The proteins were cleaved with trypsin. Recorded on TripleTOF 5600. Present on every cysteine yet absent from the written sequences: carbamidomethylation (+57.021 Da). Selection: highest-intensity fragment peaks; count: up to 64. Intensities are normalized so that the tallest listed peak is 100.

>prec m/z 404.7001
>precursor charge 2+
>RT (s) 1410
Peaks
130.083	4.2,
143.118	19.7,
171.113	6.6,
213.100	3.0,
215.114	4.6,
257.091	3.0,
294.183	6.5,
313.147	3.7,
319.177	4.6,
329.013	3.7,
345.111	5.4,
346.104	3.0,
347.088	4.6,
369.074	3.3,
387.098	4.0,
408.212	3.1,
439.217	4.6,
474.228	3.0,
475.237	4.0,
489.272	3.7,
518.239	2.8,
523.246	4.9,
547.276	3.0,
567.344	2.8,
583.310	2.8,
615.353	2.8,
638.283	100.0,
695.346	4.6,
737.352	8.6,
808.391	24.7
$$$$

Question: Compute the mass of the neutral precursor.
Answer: 807.386 Da, where the mass equals 2 times (m/z − 1.00728).

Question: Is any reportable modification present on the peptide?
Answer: No.

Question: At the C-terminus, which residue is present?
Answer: Lysine [K].

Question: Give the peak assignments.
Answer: y2 +FK 294.183; y4 +DN 523.246; y5 +D 638.283; y6 +V 737.352; b2 +AV 171.113; a2 143.118; parent 808.391

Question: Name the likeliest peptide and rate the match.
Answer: AVDDNFK (0.90)

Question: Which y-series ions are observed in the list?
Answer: y2, y4, y5 and y6.

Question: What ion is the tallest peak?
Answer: mz=638.283; ion=y5; description=the last 5 residues (DDNFK), charge 1+